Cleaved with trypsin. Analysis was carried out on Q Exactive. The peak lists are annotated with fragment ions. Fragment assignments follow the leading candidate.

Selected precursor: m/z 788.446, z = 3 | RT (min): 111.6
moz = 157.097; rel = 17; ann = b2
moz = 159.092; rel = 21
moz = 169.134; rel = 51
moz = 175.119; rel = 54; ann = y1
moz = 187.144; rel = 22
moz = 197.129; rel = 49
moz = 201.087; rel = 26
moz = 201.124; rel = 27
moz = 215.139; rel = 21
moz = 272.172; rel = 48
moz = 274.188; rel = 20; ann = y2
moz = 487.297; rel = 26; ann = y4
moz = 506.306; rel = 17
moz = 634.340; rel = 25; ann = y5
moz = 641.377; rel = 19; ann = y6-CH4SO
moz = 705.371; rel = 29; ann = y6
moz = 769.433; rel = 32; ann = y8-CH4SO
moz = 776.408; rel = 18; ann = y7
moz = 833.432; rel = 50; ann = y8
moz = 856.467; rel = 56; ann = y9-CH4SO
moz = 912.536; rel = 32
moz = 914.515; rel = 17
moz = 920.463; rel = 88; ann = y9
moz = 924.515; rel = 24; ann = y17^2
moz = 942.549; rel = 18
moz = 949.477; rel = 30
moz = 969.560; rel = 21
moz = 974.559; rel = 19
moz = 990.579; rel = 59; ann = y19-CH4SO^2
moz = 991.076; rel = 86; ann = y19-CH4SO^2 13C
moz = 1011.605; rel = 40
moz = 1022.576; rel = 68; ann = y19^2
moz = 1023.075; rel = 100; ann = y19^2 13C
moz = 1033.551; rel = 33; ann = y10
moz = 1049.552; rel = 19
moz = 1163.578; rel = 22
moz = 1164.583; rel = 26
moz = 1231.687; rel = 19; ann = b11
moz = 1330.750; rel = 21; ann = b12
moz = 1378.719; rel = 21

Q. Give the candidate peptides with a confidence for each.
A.
1. VGYPVLVRPSYVLSGAAM[Oxidation]NVVR (prob. 0.99)

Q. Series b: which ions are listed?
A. b2, b11 and b12.

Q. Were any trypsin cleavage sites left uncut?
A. Missed cleavages: none.

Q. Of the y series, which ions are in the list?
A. y1, y2, y4, y5, y6, y7, y8, y9, y10, y17 and y19.